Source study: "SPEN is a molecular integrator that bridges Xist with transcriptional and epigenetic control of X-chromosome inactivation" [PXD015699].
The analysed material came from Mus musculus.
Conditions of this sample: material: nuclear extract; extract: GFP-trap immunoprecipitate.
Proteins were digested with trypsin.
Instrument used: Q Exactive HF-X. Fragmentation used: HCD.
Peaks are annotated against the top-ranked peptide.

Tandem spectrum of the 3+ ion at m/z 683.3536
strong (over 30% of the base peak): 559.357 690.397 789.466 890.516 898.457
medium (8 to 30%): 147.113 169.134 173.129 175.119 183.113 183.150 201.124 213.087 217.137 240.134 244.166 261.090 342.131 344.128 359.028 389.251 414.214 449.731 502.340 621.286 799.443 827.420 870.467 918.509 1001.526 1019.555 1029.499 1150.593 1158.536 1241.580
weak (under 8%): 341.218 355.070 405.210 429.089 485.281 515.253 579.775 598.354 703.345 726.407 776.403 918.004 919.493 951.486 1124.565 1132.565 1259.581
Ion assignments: 173.129 is int(TV-CO) | 175.119 is y1 | 183.113 is int(TV-H2O) | 201.124 is int(TV) | 217.137 is a2 | 261.090 is int(ME) | 389.251 is y3 | 405.210 is b8-H2O++ | 414.214 is b8++ | 449.731 is b9++ | 502.340 is y4 | 515.253 is b10++ | 559.357 is y5 | 579.775 is b11++ | 690.397 is y6 | 789.466 is y7 | 827.420 is b8 | 870.467 is a9 | 890.516 is y8 | 898.457 is b9 | 1019.555 is y9 | 1029.499 is b10 | 1150.593 is y10 | 1158.536 is b11 | 1241.580 is b12-H2O | 1259.581 is b12
Sequence: LMRAPNSGAMETVMGLITR (99%)
PTMs: none
Chemical formula: C85H150N26O26S3
Monoisotopic mass: 2047.0377 Da
Mass error: +0.6 ppm
Explained intensity: 72%
Cleavages seen: 10 of 18
Stretches of unproven order: L1-G8, I17-T18